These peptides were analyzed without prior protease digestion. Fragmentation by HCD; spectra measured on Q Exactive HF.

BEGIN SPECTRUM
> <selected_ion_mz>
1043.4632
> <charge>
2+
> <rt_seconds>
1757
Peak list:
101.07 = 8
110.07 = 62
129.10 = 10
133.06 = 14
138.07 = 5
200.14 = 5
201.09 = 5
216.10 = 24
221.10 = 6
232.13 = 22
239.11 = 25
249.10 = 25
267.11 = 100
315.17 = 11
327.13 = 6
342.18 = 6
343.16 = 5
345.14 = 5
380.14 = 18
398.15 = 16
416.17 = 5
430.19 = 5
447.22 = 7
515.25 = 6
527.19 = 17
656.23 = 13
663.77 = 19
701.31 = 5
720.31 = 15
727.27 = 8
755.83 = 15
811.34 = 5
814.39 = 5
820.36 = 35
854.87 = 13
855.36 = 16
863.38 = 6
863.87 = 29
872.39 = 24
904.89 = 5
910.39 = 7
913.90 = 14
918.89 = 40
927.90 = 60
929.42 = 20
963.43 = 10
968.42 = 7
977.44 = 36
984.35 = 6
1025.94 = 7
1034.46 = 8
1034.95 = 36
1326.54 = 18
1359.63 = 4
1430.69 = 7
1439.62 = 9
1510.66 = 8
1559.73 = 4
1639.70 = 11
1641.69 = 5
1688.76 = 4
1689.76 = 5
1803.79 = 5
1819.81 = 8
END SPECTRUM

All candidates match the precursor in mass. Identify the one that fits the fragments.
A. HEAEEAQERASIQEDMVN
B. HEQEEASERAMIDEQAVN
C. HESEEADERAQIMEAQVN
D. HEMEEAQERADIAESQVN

HEMEEAQERADIAESQVN, labeled D.

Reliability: confident, 99%
Peak identities: 267.11 [b2], 110.07 [imm(H)], 927.90 [b16++], 918.89 [b16-H2O++], 977.44 [b17++], 1034.95 [precursor-NH3++], 820.36 [b14++], 863.87 [b15++], 239.11 [a2], 249.10 [b2-H2O], 216.10 [int SQ], 232.13 [y2], 929.42 [y9-NH3], 663.77 [b11++], 380.14 [b3-H2O], 1326.54 [b11], 527.19 [b4], 855.36 [b15-NH3++], 398.15 [b3], 755.83 [b13++], 720.31 [b12++], 133.06 [y1], 656.23 [b5], 854.87 [b15-H2O++], 315.17 [int SQV], 1639.70 [b14], 1439.62 [b12], 1034.46 [precursor-H2O++], 1819.81 [y16], 1510.66 [b13], 727.27 [b6], 101.07 [imm(Q)], 1430.69 [y13], 968.42 [b17-H2O++], 447.22 [y4], 327.13 [int ESQ-H2O], 342.18 [y3-H2O], 201.09 [int EA], 1689.76 [y15 isotope], 811.34 [b14-H2O++], 345.14 [int ESQ], 416.17 [int AESQ], 343.16 [y3-NH3], 430.19 [y4-NH3], 1559.73 [y14], 1688.76 [y15], 1359.63 [y12]